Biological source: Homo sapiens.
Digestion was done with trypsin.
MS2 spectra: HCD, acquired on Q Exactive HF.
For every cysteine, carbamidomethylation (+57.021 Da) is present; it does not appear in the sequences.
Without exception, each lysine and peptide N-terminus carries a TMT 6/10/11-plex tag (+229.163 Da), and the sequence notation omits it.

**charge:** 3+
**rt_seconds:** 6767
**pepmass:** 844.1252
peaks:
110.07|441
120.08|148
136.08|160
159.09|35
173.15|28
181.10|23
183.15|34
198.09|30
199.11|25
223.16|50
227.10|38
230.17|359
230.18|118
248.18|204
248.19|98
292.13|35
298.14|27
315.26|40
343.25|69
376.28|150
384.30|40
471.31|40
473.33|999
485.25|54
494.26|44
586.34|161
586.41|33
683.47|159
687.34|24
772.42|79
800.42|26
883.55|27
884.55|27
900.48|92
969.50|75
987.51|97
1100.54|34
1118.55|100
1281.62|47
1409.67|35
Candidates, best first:
- IQDWQSMYQSTHIPIPK (firm)
Chemical formula: C110[13C]8H182N26[15N]2O31S
Theoretical neutral mass: 2529.3456 Da
Matched intensity: 75%
Cleavages seen: 13 of 16
Species: Homo sapiens
Observed mass: 2529.354 Da
Ions assigned:
y2+	473.33
imm. H	110.07
intact tag	230.17
b3+	586.34
imm. Y	136.08
y4+	683.47
y1+	376.28
b7+	1118.55
b6+	987.51
b5+	900.48
b4+	772.42
b6-H2O+	969.50
b1+	343.25
b8+	1281.62
b2+	471.31
a1+	315.26
b9+	1409.67
imm. W	159.09
YQ internal	292.13
b7-H2O+	1100.54
y3+	586.41